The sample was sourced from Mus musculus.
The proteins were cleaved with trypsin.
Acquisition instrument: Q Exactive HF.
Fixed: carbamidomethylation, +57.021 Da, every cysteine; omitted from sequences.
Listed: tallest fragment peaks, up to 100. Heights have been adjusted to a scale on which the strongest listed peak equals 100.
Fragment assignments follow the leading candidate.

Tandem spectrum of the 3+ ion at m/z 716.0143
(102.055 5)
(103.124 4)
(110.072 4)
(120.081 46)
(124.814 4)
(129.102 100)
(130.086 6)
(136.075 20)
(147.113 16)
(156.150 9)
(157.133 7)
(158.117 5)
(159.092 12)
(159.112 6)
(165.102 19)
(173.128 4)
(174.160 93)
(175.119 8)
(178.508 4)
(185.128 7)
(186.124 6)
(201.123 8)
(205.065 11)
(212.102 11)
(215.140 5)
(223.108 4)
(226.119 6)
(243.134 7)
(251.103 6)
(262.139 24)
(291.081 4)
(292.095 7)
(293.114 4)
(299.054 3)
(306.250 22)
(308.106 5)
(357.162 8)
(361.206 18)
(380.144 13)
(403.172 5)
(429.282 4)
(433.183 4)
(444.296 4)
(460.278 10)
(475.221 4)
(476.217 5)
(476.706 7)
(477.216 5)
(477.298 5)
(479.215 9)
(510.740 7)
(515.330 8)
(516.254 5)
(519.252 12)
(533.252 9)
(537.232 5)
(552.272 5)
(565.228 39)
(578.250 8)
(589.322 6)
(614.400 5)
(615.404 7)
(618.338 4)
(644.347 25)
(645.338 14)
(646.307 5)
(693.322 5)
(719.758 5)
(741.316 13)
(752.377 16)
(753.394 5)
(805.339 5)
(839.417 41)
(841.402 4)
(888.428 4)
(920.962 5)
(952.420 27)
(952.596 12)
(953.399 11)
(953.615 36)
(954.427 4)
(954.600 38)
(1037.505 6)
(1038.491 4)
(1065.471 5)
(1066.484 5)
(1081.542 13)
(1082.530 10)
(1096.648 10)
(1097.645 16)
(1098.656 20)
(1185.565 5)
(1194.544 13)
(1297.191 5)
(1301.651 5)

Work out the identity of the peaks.
102.055 immonium E
120.081 immonium F
129.102 y1-H2O
130.086 y1-NH3
136.075 immonium Y
147.113 y1
262.139 y2
308.106 b2
361.206 y3
380.144 internal SYE
460.278 y4
476.706 b7++
479.215 internal SYEV
533.252 b8++
578.250 b4
589.322 y5
741.316 b5
752.377 y6
839.417 y7
952.420 b7
1081.542 y9
1194.544 b9

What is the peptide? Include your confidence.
{"FCNRYPNIELSYEVVDK": 0.99}

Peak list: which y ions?
y1, y2, y3, y4, y5, y6, y7 and y9.

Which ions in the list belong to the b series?
b2, b4, b5, b7, b8 and b9.

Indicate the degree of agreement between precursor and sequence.
The deviation from the calculated m/z of 716.0140 is +0.5 ppm.